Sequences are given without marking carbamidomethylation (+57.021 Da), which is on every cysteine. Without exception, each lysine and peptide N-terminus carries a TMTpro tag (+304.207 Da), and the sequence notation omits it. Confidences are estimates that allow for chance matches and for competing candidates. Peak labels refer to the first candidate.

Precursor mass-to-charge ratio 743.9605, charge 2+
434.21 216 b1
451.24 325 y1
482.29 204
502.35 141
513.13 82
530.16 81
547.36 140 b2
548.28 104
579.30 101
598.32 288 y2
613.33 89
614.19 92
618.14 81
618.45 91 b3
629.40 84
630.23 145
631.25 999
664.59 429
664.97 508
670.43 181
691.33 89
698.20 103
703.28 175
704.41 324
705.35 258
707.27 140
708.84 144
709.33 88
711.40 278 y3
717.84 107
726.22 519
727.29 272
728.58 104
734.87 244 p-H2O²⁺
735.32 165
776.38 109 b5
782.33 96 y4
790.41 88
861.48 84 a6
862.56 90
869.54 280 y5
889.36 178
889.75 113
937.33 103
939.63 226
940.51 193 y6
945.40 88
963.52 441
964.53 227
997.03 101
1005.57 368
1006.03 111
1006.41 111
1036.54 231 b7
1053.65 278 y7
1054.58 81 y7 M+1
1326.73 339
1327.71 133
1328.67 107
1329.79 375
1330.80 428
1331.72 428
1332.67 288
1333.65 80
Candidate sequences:
1. ELASALFK - 99%
Monoisotopic mass: 1485.9052 Da | Mass error: +0.8 ppm | Intensity explained: 22% | Cleavages seen: 7 of 7 | Organism: Streptomyces formicae | Precursor neutral mass: 1485.906 Da | Order taken from the database: none

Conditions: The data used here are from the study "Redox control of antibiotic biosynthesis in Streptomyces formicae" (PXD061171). The biological material was derived from Streptomyces formicae. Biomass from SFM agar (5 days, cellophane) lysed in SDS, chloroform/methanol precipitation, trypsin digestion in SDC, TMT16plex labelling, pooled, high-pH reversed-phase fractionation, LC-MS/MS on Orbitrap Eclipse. Conditions of this sample: material: whole-cell biomass; medium: SFM agar; time: 5 days growth. Peptides were produced with trypsin as the protease. Precursors were fragmented using CID; instrument: Orbitrap Eclipse. Fragment m/z values are accurate only to about 0.5.